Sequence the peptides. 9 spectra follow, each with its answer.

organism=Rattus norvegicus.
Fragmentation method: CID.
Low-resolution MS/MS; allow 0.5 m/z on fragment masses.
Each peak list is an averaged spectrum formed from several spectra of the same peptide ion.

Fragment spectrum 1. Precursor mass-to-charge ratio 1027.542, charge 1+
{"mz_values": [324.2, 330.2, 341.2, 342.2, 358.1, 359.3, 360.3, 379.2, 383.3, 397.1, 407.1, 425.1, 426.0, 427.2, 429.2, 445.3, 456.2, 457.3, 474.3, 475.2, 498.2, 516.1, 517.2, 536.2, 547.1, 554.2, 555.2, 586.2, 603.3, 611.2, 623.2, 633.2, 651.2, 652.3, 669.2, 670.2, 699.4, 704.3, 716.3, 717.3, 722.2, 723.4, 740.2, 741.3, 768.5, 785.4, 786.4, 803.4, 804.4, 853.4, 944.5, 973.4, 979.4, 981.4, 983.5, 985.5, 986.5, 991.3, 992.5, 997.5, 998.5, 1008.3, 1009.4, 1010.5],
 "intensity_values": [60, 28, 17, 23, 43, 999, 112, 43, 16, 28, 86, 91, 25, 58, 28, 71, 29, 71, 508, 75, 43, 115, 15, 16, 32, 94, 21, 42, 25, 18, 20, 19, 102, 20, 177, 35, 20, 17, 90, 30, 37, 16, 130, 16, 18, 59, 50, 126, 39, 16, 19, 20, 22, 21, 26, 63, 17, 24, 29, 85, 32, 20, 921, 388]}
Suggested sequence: Q[-17.0265]ISLEDALR (99%)
Chemical formula: C44H74N12O16; Bonds covered: 6 of 8; Order not fixed by the main ion series: Q1-I2, L8-R9
Labelled peaks:
359.3  y3
1009.4  precursor-H2O
474.3  y4
669.2  b6
740.2  b7
803.4  y7
360.3  y3 iso1
651.2  b6-H2O
554.2  b5
425.1  b4
716.3  y6
407.1  b4-H2O
475.2  y4 iso1
804.4  y7 iso1
670.2  b6 iso1
717.3  y6 iso1
426.0  b4 iso1
555.2  b5 iso1
652.3  b6-H2O iso1
741.3  b7 iso1

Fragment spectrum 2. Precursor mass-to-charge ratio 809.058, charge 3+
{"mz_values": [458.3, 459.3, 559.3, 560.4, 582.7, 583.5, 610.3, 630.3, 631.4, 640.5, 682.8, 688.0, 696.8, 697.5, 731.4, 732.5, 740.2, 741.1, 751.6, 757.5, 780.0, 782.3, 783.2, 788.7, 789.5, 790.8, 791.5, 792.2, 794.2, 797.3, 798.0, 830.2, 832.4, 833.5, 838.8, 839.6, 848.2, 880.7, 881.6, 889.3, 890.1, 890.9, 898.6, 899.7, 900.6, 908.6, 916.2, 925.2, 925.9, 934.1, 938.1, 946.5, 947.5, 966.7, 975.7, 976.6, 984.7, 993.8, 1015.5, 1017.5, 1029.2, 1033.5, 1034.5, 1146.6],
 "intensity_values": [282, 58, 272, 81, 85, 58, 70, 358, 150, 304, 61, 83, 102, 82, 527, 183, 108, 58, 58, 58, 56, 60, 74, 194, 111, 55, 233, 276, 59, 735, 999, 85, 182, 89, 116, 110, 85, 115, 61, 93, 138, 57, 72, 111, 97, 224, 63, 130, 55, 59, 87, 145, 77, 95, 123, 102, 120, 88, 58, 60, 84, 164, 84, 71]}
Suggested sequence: Q[-17.0265]KEAGLSQSHDDLSNTTATPSVR (99%)
Chemical formula: C99H161N31O40; Bonds covered: 13 of 22; Order not fixed by the main ion series: Q1-E3, G5-L6, S7-S9, H10-D11, P20-R23
Labelled peaks:
797.3  b15++
731.4  y7
630.3  y6
640.5  b12++
458.3  y4
559.3  y5
908.6  y17++
732.5  y7 iso1
832.4  y8
1033.5  y10
946.5  y9
984.7  b19++ or y19-H2O++
696.8  b13++
833.5  y8 iso1
993.8  y19++
582.7  b11++
848.2  b16++
1034.5  y10 iso1
1029.2  y20++
688.0  b13-H2O++
560.4  y5 iso1
947.5  y9 iso1
898.6  b17++
1146.6  y11
610.3  b6
934.1  b18++
1015.5  y10-H2O
757.5  y14++
459.3  y4 iso1

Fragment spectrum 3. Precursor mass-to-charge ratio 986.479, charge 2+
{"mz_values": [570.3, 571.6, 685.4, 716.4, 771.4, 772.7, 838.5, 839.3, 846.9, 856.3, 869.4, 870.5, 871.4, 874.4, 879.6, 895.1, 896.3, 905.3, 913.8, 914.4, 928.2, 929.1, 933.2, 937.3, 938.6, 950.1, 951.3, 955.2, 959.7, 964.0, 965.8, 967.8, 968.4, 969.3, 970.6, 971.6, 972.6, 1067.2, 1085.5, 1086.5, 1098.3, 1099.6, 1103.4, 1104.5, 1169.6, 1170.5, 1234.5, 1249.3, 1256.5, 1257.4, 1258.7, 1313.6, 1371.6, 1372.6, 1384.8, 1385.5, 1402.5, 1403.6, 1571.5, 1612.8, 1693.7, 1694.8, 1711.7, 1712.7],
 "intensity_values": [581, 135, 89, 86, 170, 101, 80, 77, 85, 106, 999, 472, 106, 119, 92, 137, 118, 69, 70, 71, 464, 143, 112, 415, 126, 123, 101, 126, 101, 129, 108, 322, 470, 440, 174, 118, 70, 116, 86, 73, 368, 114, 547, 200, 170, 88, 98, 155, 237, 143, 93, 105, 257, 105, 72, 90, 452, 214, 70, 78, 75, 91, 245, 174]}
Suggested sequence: TLADSLDSANDPSDPLVNK (99%)
Chemical formula: C82H134N22O34; Bonds covered: 10 of 18; Order not fixed by the main ion series: T1-L2, A3-L6, N10-D11, P12-S13, P15-L16, N18-K19
Labelled peaks:
869.4  y8
570.3  y5
1103.4  b11
870.5  y8 iso1
1402.5  b14
1098.3  y10
1371.6  y13
1711.7  b17
1256.5  y12
1403.6  b14 iso1
1104.5  b11 iso1
1712.7  b17 iso1
1169.6  y11
1257.4  y12 iso1
874.4  b9
856.3  b9-H2O
1372.6  y13 iso1
879.6  y17++
1385.5  b14-NH3
685.4  y6
1170.5  y11 iso1
716.4  b7
1612.8  b16
1693.7  b17-H2O

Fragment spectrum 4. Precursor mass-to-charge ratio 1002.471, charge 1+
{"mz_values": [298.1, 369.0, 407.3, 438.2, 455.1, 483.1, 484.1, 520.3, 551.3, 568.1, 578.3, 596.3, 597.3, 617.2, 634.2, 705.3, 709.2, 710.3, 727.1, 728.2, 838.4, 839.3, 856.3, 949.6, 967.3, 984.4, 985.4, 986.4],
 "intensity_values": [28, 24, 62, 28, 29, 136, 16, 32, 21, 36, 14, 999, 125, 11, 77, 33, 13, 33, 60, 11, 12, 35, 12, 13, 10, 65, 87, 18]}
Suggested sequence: Q[-17.0265]WANLMEK (99%)
Chemical formula: C45H67N11O13S; Bonds covered: 4 of 7; Order not fixed by the main ion series: Q1-W2, M6-K8
Labelled peaks:
596.3  b5
483.1  b4
597.3  b5 iso1
985.4  precursor-NH3
634.2  y5
984.4  precursor-H2O
705.3  y6
520.3  y4
484.1  b4 iso1

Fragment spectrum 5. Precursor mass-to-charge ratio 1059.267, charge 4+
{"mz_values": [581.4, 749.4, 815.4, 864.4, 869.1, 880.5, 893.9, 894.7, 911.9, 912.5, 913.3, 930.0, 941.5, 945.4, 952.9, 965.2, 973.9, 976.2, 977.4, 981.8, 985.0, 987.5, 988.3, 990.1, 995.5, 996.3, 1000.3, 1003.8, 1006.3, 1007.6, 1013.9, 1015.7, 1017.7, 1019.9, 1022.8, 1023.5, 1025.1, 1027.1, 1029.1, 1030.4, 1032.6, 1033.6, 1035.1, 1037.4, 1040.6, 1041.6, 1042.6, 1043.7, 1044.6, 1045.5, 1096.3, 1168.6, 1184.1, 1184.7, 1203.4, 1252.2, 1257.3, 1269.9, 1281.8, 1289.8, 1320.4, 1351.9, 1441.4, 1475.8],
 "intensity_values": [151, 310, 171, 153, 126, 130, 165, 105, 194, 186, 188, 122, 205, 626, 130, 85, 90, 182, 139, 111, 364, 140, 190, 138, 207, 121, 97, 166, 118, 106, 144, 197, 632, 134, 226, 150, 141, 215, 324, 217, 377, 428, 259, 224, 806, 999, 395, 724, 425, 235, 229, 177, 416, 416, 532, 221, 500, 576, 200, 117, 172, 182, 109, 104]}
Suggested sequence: VSIQGGSGPM[+15.9949]VDEEEVRDAAVGPDLGAGGDAPAPAPVPAPAHTR (90%)
Chemical formula: C179H285N53O64S; Bonds covered: 9 of 43; Order not fixed by the main ion series: V1-Q4, G5-R17, D18-D24, L25-A31, A33-A35, P36-V37, P38-A39, P40-H42, T43-R44
Labelled peaks:
945.4  y9
1269.9  y40+++
1184.7  y12
749.4  y7
1281.8  y13
911.9  y20++
913.3  b10-NH3
1320.4  b42+++
893.9  b17++
581.4  y5

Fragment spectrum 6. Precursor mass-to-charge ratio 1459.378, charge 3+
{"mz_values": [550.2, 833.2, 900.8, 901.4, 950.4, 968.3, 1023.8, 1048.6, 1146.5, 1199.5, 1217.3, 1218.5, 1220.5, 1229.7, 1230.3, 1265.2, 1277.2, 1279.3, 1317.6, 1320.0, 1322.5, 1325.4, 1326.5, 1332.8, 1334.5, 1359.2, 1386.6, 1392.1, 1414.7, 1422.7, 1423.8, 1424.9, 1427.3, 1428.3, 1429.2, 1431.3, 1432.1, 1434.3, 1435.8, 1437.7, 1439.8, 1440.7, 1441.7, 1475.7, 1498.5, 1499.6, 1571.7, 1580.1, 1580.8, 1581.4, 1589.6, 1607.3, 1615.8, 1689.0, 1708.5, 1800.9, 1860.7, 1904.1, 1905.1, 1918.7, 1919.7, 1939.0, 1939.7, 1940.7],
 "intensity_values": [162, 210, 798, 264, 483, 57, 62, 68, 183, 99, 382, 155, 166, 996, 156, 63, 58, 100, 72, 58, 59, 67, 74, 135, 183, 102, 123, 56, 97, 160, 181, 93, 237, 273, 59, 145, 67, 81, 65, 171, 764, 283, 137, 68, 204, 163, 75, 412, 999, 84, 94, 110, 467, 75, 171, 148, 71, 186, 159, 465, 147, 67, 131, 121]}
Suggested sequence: SEPALAPADFFAPLAPLPIPSNLFVPNPDAEESQPADGTGC[+57.0215]R (90%)
Chemical formula: C196H295N49O63S; Bonds covered: 15 of 41; Order not fixed by the main ion series: S1-L5, P7-F10, P13-L14, P16-L17, P18-I19, P20-L23, P26-N27, P28-Q34, P35-D37, G38-R42
Labelled peaks:
1229.7  y23++
900.8  y17++
1439.8  y27++
950.4  y18++
1615.8  y31++
1918.7  b19
1580.1  y30++
1217.3  b12
1427.3  b14
833.2  y8
1498.5  b15
1904.1  y36++
1146.5  b11
1334.5  y25++
1708.5  b17 or b33++
1220.5  y23-H2O++
1499.6  b15 iso1
550.2  y5
1218.5  b12 iso1
1919.7  b19 iso1
1939.7  y37++
1359.2  y13-H2O
1589.6  y15
1689.0  y32++
1325.4  y25-H2O++
1023.8  y19++

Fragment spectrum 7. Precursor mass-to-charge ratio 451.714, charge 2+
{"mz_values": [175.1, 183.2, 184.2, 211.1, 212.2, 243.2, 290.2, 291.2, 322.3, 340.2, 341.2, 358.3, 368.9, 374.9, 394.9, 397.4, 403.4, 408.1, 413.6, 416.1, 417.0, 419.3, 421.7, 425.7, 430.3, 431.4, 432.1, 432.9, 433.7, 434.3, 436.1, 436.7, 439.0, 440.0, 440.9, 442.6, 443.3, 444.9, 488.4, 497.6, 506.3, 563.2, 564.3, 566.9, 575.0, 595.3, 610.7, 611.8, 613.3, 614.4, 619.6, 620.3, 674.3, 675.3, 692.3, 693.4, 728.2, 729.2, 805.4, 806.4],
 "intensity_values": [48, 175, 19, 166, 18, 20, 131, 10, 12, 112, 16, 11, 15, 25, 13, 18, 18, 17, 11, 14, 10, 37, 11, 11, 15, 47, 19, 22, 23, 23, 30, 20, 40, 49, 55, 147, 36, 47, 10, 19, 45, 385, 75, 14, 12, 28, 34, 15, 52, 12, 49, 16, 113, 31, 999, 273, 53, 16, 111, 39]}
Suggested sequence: PLEGSEDR (99%)
Chemical formula: C36H59N11O16; Bonds covered: 7 of 7; Order not fixed by the main ion series: none
Labelled peaks:
692.3  y6
563.2  y5
693.4  y6 iso1
183.2  a2
211.1  b2
442.6  precursor-H2O++
290.2  y2
674.3  y6-H2O
340.2  b3
805.4  y7
564.3  y5 iso1
728.2  b7
613.3  b6
175.1  y1
506.3  y4
806.4  y7 iso1
419.3  y3
595.3  b6-H2O
729.2  b7 iso1
614.4  b6 iso1

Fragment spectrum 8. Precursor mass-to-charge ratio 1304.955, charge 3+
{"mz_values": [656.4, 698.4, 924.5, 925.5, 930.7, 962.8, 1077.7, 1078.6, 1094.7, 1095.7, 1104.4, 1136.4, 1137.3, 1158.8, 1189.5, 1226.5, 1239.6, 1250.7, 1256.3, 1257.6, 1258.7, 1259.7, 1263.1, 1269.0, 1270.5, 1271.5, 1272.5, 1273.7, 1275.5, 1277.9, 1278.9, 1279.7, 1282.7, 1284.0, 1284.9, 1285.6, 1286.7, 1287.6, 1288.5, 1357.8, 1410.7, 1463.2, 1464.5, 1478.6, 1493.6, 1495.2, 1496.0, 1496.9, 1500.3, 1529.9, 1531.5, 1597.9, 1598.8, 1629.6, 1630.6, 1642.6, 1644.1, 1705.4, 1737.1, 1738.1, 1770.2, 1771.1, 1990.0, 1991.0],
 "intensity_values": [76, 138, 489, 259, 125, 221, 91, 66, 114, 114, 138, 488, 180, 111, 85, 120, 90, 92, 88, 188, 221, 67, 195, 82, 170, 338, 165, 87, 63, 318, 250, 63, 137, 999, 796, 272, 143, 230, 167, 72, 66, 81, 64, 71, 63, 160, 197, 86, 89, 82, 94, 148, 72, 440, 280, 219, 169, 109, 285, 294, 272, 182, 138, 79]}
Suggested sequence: THSDSKPYGPTSVGLDFSLPGM[+15.9949]EHVYGIPEHADSLR (90%)
Chemical formula: C172H258N46O57S; Bonds covered: 13 of 35; Order not fixed by the main ion series: H2-D4, S5-K6, P7-S12, G14-D16, F17-L19, P20-E23, H24-V25, G27-I28, P29-E30, H31-D33, S34-R36
Labelled peaks:
924.5  y8
1136.4  y20++
1629.6  y30++
1271.5  y35+++
1737.1  y32++
1770.2  b33++
925.5  y8 iso1
962.8  y17++
1258.7  b12
1257.6  y11
1495.2  b28++
698.4  y6
1990.0  b19
1094.7  y10
1239.6  y11-H2O
1991.0  b19 iso1
656.4  b6
1357.8  b13
1259.7  b12 iso1
1493.6  y13

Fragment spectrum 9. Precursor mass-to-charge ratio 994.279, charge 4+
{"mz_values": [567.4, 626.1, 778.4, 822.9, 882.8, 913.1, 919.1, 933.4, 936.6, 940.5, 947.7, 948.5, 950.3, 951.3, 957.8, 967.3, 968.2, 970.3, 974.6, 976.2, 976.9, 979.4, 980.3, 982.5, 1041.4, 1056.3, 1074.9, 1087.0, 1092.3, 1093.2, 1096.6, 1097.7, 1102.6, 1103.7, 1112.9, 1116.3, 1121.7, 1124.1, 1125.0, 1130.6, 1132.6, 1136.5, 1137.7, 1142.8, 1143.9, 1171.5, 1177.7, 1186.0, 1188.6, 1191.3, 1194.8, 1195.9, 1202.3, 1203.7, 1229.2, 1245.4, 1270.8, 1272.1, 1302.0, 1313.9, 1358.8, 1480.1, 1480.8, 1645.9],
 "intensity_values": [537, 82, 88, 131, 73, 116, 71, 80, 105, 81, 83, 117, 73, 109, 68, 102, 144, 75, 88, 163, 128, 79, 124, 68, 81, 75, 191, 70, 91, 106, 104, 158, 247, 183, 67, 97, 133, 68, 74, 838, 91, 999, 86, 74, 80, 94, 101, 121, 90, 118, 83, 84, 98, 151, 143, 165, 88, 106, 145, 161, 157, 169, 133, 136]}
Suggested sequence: WEEPGQQLYNVEATSYALLALLLLKDFDSVPPVVR (90%)
Chemical formula: C185H285N43O54; Bonds covered: 5 of 34; Order not fixed by the main ion series: W1-S15, Y16-A20, D26-V30, P31-R35
Labelled peaks:
1130.6  y10
567.4  y5
1245.4  b10 or b22++
1358.8  b24++
1645.9  b14 or b29-H2O++
1121.7  y20++
1132.6  b20++
940.5  a8
950.3  b8-H2O
1112.9  y20-H2O++